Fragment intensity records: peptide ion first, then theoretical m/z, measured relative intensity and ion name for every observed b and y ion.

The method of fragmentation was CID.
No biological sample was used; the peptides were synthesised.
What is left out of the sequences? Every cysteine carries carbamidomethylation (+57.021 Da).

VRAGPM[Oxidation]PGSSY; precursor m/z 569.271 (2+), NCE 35
mz:182.081 | int:3 | annotation:y1
mz:241.148 | int:1 | annotation:b5++
mz:256.177 | int:7 | annotation:b2
mz:269.113 | int:10 | annotation:y2
mz:314.665 | int:1 | annotation:b6++
mz:327.214 | int:2 | annotation:b3
mz:356.145 | int:2 | annotation:y3
mz:363.192 | int:1 | annotation:b7++
mz:384.235 | int:3 | annotation:b4
mz:391.703 | int:9 | annotation:b8++
mz:413.167 | int:1 | annotation:y4
mz:435.219 | int:6 | annotation:b9++
mz:478.735 | int:22 | annotation:b10++
mz:481.288 | int:1 | annotation:b5
mz:510.219 | int:84 | annotation:y5
mz:519.737 | int:2 | annotation:y10++
mz:628.324 | int:100 | annotation:b6
mz:657.255 | int:1 | annotation:y6
mz:725.376 | int:1 | annotation:b7
mz:754.308 | int:3 | annotation:y7
mz:782.398 | int:9 | annotation:b8
mz:811.329 | int:2 | annotation:y8
mz:869.430 | int:16 | annotation:b9
mz:882.366 | int:14 | annotation:y9
mz:956.462 | int:5 | annotation:b10
mz:1038.467 | int:1 | annotation:y10

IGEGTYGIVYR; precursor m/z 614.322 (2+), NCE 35
mz:175.119 | int:2 | annotation:y1
mz:300.155 | int:14 | annotation:b3
mz:304.182 | int:2 | annotation:y5++
mz:338.182 | int:41 | annotation:y2
mz:357.177 | int:6 | annotation:b4
mz:385.713 | int:2 | annotation:y6++
mz:436.237 | int:1 | annotation:y7++
mz:437.251 | int:85 | annotation:y3
mz:458.225 | int:13 | annotation:b5
mz:464.748 | int:1 | annotation:y8++
mz:529.269 | int:18 | annotation:y9++
mz:550.335 | int:20 | annotation:y4
mz:557.780 | int:21 | annotation:y10++
mz:607.356 | int:93 | annotation:y5
mz:621.288 | int:2 | annotation:b6
mz:678.309 | int:5 | annotation:b7
mz:770.420 | int:100 | annotation:y6
mz:791.393 | int:19 | annotation:b8
mz:871.467 | int:28 | annotation:y7
mz:890.462 | int:17 | annotation:b9
mz:928.489 | int:71 | annotation:y8
mz:1053.525 | int:6 | annotation:b10
mz:1057.531 | int:17 | annotation:y9
mz:1114.553 | int:30 | annotation:y10

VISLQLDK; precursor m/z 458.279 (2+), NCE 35
mz:147.113 | int:1 | annotation:y1
mz:213.160 | int:21 | annotation:b2
mz:262.140 | int:2 | annotation:y2
mz:300.192 | int:2 | annotation:b3
mz:352.203 | int:1 | annotation:y6++
mz:375.224 | int:1 | annotation:y3
mz:408.745 | int:1 | annotation:y7++
mz:413.276 | int:1 | annotation:b4
mz:503.282 | int:3 | annotation:y4
mz:541.334 | int:1 | annotation:b5
mz:616.366 | int:4 | annotation:y5
mz:654.419 | int:1 | annotation:b6
mz:703.398 | int:100 | annotation:y6
mz:769.445 | int:2 | annotation:b7
mz:816.483 | int:3 | annotation:y7

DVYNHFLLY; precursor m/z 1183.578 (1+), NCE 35
mz:378.166 | int:1 | annotation:b3
mz:408.249 | int:1 | annotation:y3
mz:492.209 | int:1 | annotation:b4
mz:555.318 | int:1 | annotation:y4
mz:629.268 | int:15 | annotation:b5
mz:692.377 | int:5 | annotation:y5
mz:776.336 | int:42 | annotation:b6
mz:806.420 | int:2 | annotation:y6
mz:889.420 | int:65 | annotation:b7
mz:969.483 | int:3 | annotation:y7
mz:1002.504 | int:100 | annotation:b8
mz:1068.551 | int:3 | annotation:y8